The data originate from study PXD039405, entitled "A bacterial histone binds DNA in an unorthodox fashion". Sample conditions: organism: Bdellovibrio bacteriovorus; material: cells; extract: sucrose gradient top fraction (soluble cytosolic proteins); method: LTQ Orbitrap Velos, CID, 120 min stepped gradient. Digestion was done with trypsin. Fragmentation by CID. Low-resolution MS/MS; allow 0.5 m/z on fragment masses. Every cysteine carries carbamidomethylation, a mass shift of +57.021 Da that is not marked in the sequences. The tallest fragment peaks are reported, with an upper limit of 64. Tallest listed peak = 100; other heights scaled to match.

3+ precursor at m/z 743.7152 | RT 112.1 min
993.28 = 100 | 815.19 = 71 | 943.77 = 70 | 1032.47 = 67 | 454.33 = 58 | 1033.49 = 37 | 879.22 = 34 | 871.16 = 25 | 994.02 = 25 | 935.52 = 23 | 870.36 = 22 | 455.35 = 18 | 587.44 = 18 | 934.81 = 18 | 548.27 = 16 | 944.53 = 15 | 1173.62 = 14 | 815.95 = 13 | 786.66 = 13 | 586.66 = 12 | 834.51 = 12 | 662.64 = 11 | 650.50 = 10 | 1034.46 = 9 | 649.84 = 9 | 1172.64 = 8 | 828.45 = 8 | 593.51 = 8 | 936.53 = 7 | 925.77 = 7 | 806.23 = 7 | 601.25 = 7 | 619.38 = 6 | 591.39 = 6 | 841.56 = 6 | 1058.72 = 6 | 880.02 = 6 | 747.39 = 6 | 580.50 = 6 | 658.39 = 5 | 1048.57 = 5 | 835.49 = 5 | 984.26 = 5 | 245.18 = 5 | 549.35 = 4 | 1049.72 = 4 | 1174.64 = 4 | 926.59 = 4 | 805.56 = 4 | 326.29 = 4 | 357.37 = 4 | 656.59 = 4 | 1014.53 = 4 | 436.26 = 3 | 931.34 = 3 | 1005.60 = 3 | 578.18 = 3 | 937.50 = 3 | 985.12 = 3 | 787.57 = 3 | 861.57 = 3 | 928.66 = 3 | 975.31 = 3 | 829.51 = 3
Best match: LMVEQGASDLHITSGAAPYLR (confidence 0.99)
Calculated monoisotopic mass: 2228.1260 Da
Precursor error: -1.0 ppm
Backbone bonds with an ion: 14 of 20
Residues whose order the peaks leave open: A7-D9, G15-A16, P18-R21
Marked peaks:
y4: 548.27
y5: 619.38
y7: 747.39
y8: 834.51
y9: 935.52
y10: 1048.57
y11^2: 593.51
y12^2: 649.84
y15^2: 786.66
y16^2: 815.19
y17^2: 879.22
y17^3: 586.66
y18^2: 943.77
y19^2: 993.28
y19^3: 662.64
y20^2: 1058.72
b2: 245.18
b5: 601.25
b6: 658.39
b9: 931.34
b11^2: 591.39
b17^2: 841.56
y4 13C: 549.35
y8 13C: 835.49
y9 13C: 936.53
y10 13C: 1049.72